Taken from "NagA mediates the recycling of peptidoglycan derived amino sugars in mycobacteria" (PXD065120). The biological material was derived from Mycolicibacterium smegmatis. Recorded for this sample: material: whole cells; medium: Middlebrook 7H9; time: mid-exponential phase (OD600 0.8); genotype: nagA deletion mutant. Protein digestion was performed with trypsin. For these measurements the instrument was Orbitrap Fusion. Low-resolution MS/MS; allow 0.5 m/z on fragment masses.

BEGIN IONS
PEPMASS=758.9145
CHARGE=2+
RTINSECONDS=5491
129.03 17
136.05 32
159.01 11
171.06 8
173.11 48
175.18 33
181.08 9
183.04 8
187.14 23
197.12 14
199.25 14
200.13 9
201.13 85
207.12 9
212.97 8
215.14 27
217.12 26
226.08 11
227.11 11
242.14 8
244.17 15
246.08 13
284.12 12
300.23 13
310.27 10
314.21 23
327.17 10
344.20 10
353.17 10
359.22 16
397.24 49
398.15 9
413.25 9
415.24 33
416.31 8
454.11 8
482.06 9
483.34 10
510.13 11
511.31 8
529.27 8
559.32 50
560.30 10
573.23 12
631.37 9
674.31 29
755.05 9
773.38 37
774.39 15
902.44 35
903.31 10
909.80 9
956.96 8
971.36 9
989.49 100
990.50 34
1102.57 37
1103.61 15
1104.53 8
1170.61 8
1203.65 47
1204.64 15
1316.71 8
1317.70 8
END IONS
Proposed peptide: SLLTLSEVDAELAR - near certain, 99%
Modifications: none
Elemental formula: C65H113N17O24
Precursor error: +0.0 ppm
Matched intensity: 63%
Bond coverage: 11 of 13
Species: Mycolicibacterium smegmatis
Residues the ladder does not order: S1-L2, A10-E11
Peak labels:
y9: 989.49
b2: 201.13
y5: 559.32
b4-18: 397.24
a2: 173.11
y11: 1203.65
y10: 1102.57
y7: 773.38
y8: 902.44
y9 iso1: 990.50
b4: 415.24
y1: 175.18
y6: 674.31
b3: 314.21
y3: 359.22
y10 iso1: 1103.61
y7 iso1: 774.39
y11 iso1: 1204.64
y2: 246.08
y8 iso1: 903.31
y5 iso1: 560.30
b4-18 iso1: 398.15
y12 iso1: 1317.70
b4 iso1: 416.31
b2-18: 183.04
y12: 1316.71